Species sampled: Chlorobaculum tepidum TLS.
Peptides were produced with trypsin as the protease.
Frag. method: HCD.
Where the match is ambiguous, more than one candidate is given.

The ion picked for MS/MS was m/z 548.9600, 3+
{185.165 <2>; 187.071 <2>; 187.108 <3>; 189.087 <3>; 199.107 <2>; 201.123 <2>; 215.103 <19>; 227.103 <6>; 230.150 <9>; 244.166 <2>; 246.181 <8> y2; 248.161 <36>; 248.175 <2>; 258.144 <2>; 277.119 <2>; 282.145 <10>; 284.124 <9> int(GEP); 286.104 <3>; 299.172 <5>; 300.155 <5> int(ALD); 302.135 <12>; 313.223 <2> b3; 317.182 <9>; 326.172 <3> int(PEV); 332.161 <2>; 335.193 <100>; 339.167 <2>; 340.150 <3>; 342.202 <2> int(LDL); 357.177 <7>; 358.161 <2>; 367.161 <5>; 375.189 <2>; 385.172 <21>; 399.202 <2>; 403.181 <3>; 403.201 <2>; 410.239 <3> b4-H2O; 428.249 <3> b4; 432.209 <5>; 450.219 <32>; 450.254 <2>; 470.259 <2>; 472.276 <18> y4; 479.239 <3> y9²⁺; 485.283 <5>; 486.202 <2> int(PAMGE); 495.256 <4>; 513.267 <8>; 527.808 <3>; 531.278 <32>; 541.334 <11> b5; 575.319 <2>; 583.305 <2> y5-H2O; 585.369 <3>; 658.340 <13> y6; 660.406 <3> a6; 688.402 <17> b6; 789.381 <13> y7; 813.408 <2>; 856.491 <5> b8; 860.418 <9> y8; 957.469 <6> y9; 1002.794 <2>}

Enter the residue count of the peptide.
Number of residues: 15.

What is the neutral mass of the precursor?
1643.858 Da, which is the difference m/z − 1.00728 multiplied by 3.

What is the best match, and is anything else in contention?
  KALDLFPAMGEPEVK	99%

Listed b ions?
b3, b4, b5, b6 and b8.